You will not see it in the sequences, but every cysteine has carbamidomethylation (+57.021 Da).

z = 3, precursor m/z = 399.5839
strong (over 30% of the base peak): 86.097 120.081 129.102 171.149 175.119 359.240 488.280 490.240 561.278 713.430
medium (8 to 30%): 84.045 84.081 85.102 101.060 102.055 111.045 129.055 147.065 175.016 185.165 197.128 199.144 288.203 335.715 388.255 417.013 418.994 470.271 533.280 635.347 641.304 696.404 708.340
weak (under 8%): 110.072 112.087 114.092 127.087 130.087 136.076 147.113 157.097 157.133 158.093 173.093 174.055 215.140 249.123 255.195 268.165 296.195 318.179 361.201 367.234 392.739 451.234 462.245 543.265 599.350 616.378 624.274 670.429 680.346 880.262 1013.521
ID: VVLTAPGK(carb)GALK (0.90)
Modified residues: carbamylation on K8
Chemical formula: C54H97N15O15
Monoisotopic mass: 1195.7289 Da
Share of listed intensity explained: 25%
Backbone bonds with an ion: 6 of 11
From protein: Glyceraldehyde-3-phosphate dehydrogenase-like protein (gap2, Q02PG5)
Position in protein: 238-249
Species: Pseudomonas aeruginosa
Precursor neutral mass: 1195.730 Da
Order not shown by the fragments: L3-T4, G7-K8, G9-L11
Annotated peaks:
m/z 84.081: Imm-K-NH3
m/z 86.097: Imm-L/I
m/z 129.102: y1-H2O
m/z 130.087: y1-NH3
m/z 147.113: y1
m/z 171.149: a2
m/z 199.144: b2
m/z 388.255: y4
m/z 392.739: y8++
m/z 599.350: y6-NH3
m/z 616.378: y6
m/z 696.404: y7-NH3
m/z 713.430: y7

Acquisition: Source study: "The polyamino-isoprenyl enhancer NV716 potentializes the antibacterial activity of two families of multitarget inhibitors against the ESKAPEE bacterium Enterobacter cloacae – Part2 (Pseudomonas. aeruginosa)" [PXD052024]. This one is from Pseudomonas aeruginosa BWHPSA046. Sample conditions: strain: PAO1; material: total cell lysate; extract: streptavidin enrichment of desthiobiotin-clicked proteins. Digestion was done with trypsin. Analysis was carried out on Q Exactive Plus. Where isotope peaks gave a fragment's charge, it was converted to its singly charged m/z.